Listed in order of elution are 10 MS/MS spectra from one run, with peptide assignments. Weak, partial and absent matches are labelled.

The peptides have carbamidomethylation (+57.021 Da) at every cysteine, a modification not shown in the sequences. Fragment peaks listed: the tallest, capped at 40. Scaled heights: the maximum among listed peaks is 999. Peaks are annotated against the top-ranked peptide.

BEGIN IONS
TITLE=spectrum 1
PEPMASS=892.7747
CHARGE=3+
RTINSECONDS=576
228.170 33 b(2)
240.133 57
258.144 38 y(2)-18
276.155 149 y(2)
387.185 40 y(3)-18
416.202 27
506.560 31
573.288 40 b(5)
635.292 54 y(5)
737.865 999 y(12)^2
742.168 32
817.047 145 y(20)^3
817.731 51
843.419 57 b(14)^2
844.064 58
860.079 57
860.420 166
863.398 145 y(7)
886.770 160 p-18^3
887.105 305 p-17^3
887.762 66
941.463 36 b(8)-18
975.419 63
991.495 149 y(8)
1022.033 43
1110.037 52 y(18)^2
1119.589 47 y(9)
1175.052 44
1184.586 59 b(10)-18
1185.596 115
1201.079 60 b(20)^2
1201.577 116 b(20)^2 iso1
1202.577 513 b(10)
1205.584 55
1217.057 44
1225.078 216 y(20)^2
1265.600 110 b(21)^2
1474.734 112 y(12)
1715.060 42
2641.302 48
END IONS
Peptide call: VKTEDEKEKDPEEKKEVTEEEK
Confidence: 0.90
Close rivals: n/a
Matched intensity: 78%
Backbone bonds with an ion: 10 of 21

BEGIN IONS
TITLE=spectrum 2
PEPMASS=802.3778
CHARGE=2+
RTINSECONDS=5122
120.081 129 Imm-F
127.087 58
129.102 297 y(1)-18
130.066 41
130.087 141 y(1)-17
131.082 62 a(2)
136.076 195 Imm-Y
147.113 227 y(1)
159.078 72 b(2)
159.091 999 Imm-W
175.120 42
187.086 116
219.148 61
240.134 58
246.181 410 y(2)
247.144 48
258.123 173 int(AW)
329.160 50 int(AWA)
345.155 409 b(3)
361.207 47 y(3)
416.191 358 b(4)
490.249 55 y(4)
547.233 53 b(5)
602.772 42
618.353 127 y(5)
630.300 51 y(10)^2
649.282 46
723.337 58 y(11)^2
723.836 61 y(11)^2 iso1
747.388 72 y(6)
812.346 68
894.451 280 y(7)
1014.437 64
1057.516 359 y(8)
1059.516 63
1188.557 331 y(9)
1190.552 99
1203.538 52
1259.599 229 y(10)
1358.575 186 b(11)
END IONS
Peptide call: SAWAMYFEKEDVK
Confidence: 0.99
Close rivals: n/a
Matched intensity: 86%
Backbone bonds with an ion: 11 of 12

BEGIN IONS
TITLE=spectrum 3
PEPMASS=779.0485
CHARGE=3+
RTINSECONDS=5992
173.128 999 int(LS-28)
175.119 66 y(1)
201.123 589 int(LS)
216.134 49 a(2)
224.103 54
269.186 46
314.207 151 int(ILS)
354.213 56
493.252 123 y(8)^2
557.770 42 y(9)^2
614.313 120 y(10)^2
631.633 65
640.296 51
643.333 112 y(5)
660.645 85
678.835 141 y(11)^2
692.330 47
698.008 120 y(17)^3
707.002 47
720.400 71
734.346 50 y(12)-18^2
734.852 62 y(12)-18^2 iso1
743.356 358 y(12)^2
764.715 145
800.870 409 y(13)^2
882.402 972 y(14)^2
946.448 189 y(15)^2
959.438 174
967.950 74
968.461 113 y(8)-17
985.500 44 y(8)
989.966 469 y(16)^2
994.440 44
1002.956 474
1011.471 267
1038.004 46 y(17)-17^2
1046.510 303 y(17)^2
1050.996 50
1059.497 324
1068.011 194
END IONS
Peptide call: [Carbamyl]-SILSKYDEELEGERPHSFR
Confidence: 0.95
Close rivals: n/a
Matched intensity: 71%
Backbone bonds with an ion: 12 of 18

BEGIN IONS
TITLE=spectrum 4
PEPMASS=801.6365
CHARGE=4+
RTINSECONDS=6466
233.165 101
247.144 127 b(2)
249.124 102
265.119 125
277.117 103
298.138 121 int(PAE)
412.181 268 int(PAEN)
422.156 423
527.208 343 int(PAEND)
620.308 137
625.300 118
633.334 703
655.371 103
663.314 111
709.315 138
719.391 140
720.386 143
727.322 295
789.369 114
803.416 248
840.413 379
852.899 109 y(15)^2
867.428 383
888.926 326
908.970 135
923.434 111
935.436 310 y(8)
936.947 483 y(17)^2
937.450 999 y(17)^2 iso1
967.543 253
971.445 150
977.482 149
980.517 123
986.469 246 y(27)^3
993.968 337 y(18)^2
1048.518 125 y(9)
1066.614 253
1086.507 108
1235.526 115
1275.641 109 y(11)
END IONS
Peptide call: FVPAENDSILMNPAQDGEVQLSQNDDKTK
Confidence: 0.90
Close rivals: n/a
Matched intensity: 39%
Backbone bonds with an ion: 7 of 28

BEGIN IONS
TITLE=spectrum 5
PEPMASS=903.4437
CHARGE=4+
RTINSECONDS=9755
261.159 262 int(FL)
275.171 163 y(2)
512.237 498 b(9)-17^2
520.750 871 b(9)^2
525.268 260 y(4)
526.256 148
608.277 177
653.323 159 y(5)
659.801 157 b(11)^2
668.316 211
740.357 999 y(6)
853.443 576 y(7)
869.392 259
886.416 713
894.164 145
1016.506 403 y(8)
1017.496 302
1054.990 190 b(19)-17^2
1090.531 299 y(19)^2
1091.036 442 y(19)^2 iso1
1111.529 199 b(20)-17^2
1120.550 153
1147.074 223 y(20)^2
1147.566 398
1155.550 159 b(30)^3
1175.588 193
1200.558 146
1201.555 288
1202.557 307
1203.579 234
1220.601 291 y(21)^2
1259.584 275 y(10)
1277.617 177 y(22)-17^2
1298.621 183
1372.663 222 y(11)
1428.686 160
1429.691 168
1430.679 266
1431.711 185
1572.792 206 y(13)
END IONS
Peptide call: [Carbamyl]-M[Oxidation]LQHAASNKMFLGDNAHLSIINEYLSQSYQK
Confidence: 0.75
Close rivals: [Carbamyl]-MLQHAASNKM[Oxidation]FLGDNAHLSIINEYLSQSYQK (0.10); M[Oxidation]LQHAASNK[Carbamyl]MFLGDNAHLSIINEYLSQSYQK (0.05)
Same sequence; the site is what is uncertain.

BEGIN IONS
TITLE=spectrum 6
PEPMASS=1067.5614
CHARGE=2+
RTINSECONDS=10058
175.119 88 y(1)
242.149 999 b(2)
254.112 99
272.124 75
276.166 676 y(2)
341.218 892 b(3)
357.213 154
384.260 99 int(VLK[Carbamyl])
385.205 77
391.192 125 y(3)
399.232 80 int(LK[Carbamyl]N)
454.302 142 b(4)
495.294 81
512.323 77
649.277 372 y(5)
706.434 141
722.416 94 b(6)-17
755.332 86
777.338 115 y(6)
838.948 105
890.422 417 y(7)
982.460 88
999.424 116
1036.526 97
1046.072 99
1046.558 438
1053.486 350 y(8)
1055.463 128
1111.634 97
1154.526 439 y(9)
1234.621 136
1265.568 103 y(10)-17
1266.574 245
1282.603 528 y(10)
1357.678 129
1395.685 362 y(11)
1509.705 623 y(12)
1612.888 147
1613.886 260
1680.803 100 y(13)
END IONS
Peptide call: IQVLK[Carbamyl]NLQTYLQEEDTR
Confidence: 0.99
Close rivals: n/a
Matched intensity: 70%
Backbone bonds with an ion: 14 of 16

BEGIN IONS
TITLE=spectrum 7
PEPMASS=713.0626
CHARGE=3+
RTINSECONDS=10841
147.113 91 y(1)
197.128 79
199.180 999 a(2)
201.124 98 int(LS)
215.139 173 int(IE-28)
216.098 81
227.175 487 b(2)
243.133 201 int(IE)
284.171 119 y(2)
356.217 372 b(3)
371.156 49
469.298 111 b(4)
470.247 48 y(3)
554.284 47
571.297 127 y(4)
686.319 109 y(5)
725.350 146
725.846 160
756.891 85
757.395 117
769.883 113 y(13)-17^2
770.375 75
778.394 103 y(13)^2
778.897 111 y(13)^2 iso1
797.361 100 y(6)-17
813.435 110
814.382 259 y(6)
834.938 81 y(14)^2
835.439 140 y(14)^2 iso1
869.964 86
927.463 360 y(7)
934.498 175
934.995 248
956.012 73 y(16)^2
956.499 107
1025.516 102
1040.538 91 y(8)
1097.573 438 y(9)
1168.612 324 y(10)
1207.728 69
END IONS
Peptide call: LIEILSEK[Carbamyl]AGIIQDTWHK
Confidence: 0.65
Close rivals: [Carbamyl]-LIEILSEKAGIIQDTWHK (0.35)
Same sequence; the site is what is uncertain.

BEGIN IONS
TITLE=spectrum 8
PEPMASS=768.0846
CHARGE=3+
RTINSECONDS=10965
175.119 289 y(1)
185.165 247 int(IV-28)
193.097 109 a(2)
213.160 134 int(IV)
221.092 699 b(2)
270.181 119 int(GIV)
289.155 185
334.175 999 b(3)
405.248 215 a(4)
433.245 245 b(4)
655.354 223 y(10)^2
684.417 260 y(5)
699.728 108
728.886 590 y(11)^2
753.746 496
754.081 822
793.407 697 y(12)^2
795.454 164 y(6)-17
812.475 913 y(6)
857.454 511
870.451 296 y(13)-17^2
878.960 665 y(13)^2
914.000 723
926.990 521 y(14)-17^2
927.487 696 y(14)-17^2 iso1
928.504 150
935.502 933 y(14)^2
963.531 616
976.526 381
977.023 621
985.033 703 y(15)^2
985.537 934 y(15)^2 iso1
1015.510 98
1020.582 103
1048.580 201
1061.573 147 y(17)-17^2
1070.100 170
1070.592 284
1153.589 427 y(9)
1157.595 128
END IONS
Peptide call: YGIVLK[Carbamyl]EFRPEDQPWLLR
Confidence: 0.90
Close rivals: [Carbamyl]-YGIVLKEFRPEDQPWLLR (0.10)
Same sequence; the site is what is uncertain.
Matched intensity: 67%
Backbone bonds with an ion: 11 of 17

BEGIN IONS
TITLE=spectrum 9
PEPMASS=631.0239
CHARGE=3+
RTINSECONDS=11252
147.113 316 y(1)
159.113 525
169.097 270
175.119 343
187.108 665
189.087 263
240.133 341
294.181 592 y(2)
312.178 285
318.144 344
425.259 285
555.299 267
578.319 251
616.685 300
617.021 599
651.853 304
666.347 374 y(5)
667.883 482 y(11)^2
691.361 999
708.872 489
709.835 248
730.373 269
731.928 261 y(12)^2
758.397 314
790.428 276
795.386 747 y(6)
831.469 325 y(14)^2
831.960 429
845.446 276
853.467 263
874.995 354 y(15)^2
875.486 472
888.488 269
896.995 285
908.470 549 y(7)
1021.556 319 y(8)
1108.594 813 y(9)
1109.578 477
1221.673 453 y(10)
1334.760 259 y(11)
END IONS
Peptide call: [Carbamyl]-VSAQKLLSLLEKDEFK
Confidence: 0.99
Close rivals: n/a
Matched intensity: 37%
Backbone bonds with an ion: 12 of 15

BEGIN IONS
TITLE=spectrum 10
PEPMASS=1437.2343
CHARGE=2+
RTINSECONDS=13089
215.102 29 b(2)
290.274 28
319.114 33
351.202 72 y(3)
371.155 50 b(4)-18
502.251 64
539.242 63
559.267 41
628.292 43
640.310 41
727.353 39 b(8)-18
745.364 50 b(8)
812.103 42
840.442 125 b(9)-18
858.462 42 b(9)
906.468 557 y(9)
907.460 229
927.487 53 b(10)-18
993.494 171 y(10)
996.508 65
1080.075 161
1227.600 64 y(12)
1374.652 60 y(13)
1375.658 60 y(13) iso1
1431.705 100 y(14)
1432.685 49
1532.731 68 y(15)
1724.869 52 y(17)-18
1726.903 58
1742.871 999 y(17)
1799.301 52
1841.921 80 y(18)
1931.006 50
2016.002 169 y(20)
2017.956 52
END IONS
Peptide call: VDSSVLGSLSSVPLTGFSFSPGNSSLFGK
Confidence: 0.90
Close rivals: n/a
Matched intensity: 73%
Backbone bonds with an ion: 12 of 28

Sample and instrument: The sample was taken from Homo sapiens. The sample: strain: LoVo. Protease: trypsin. Fragmentation technique: HCD.